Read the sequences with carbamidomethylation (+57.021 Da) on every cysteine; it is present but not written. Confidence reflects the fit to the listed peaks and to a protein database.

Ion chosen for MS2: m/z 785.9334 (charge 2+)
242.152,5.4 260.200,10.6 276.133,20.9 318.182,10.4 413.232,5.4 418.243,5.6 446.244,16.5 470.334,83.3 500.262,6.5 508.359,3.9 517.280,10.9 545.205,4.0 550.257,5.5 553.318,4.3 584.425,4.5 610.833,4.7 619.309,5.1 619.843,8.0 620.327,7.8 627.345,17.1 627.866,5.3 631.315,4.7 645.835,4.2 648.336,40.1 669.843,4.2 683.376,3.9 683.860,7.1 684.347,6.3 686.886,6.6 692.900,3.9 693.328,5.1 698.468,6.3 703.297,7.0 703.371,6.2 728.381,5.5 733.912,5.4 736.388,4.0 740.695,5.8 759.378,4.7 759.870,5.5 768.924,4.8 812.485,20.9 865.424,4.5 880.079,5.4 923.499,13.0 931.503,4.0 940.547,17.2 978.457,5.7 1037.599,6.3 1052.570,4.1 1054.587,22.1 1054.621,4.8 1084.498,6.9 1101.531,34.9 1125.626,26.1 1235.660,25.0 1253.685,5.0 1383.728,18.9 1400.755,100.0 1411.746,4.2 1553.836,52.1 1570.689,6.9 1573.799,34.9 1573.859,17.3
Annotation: 260.200 y2 +LK; 470.334 y4 +PI; 812.485 y7 +DNL; 940.547 y8 +Q; 1054.587 y9 +N; 1125.626 y10 +A; 1253.685 y11 +Q; 627.345 y11²⁺; 1400.755 y12 +F; 318.182 b3 +AVF; 446.244 b4 +Q; 517.280 b5 +A; 631.315 b6 +N; 759.378 b7 +Q; 1101.531 b10 +DNL; 1235.660 y11-H2O; 1383.728 y12-NH3; 1084.498 b10-NH3; 418.243 a4; 276.133 internal FQ
Best match: AVFQANQDNLPILK
Match confidence: very strong
Next best: none
Modifications: none | Monoisotopic mass: 1569.8515 Da | Error: +0.5 ppm | Intensity explained: 56% | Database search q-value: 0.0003 | Observed mass: 1569.852 Da

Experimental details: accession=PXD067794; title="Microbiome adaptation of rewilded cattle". The sample originates from Bos taurus. Recorded for this sample: material: feces; setting: rewilded free-ranging herd, forest and coastal foraging; extract: microbial cell protein, in-gel tryptic digest. Digested with trypsin. Instrument for these spectra: timsTOF Pro.